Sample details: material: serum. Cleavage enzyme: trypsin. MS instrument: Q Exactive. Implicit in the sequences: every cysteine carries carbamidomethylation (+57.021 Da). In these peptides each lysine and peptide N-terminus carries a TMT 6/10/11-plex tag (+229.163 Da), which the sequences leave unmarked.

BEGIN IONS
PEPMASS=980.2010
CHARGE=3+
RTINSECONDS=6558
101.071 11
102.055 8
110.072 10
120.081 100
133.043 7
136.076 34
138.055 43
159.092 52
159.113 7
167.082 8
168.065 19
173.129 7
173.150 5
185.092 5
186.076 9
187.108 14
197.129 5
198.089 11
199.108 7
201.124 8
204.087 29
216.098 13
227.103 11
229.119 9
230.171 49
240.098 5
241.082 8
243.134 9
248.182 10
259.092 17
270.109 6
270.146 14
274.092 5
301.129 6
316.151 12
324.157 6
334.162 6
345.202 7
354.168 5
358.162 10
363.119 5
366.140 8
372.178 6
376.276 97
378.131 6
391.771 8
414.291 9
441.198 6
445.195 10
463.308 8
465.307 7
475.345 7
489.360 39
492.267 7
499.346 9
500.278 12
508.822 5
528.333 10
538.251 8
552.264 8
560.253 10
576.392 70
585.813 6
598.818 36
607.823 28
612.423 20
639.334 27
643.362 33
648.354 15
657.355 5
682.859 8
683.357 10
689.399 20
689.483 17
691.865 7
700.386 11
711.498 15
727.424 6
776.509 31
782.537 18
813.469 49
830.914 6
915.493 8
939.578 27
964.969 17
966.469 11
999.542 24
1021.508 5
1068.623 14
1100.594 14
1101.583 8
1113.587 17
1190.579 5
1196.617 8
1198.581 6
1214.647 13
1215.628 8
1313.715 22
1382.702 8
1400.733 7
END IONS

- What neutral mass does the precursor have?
  Applying (m/z − 1.00728) × 3 yields 2937.581 Da.

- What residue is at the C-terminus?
  K, lysine.

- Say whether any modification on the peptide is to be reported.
  Yes, as follows: deamidation on N4.

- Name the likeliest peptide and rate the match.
  1. AINN[Deamidated]GLWNTVSVEELEYSISIK	0.95

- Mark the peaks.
  y1 at 376.276, y2 at 489.360, y3 at 576.392, y4 at 689.483, y5 at 776.509, y6 at 939.578, y7 at 1068.623, b2 at 414.291, b3 at 528.333, b4 at 643.362, b5 at 700.386, b6 at 813.469, b7 at 999.542, b8 at 1113.587, b9 at 1214.647, b10 at 1313.715, b11 at 1400.733, b5-NH3 at 683.357, b9-H2O at 1196.617, b11-H2O at 1382.702, int(SVE) at 316.151, int(EEL-H2O) at 354.168, int(VEE) at 358.162, int(EEL) at 372.178, int(SVEE) at 445.195, E immonium at 102.055, Y immonium at 136.076, W immonium at 159.092, intact tag at 230.171

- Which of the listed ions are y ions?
  y1, y2, y3, y4, y5, y6 and y7.

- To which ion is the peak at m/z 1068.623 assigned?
  You are looking at y7 at m/z 1068.623, which corresponds to the last 7 residues (EYSISIK), charge 1+.